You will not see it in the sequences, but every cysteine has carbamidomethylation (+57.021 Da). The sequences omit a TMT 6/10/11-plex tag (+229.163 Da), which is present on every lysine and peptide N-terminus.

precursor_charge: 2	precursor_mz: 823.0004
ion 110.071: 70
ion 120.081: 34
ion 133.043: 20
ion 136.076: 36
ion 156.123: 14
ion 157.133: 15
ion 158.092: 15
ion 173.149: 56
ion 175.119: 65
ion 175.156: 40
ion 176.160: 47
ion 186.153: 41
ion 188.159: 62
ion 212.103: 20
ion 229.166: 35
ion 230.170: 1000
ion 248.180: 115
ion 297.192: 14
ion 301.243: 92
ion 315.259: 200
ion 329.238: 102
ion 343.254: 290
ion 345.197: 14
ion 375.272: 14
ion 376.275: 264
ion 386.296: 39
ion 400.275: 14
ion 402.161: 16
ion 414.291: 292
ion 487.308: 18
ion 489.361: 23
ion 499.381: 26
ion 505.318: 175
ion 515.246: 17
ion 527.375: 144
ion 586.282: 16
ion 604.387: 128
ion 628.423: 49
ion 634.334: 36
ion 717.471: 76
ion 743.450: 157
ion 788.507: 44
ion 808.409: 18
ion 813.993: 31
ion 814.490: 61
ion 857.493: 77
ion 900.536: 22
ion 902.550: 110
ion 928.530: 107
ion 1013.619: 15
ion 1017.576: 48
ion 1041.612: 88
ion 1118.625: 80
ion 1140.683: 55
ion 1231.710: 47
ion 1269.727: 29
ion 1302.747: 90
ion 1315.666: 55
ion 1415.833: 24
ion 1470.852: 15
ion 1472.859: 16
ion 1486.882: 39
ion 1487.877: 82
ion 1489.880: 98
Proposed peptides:
1. IALTDNALVEK: 0.99
Modified residues: only the fixed ones; Calculated mass: 1643.9864 Da; Mass error: -0.1 ppm; Share of listed intensity explained: 73%; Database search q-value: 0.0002; Protein: Large ribosomal subunit protein uL30 (RPL7, A0A669C8W7); Residues: 164-174; Neutral mass: 1643.986 Da
Fragment ions: whole tag (230.170), b2 (414.291), b1 (343.254), y1 (376.275), a1 (315.259), y2 (505.318), b5 (743.450), b3 (527.375), y3 (604.387), y6 (902.550), b7 (928.530), y10 (1302.747), b8 (1041.612), y8 (1118.625), b6 (857.493), y4 (717.471), precursor-17(2+) (814.490), b9 (1140.683), b4 (628.423), y7 (1017.576), y9 (1231.710), y5 (788.507), a2 (386.296), precursor-18(2+) (813.993), b10 (1269.727), a3 (499.381), a7 (900.536), y2-18 (487.308), TDNA internal (402.161), a8 (1013.619)

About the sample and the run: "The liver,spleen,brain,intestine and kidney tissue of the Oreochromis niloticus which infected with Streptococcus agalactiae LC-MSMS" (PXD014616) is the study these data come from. Source species: Oreochromis niloticus niloticus. The proteins were cleaved with trypsin. Acquired on Q Exactive with HCD.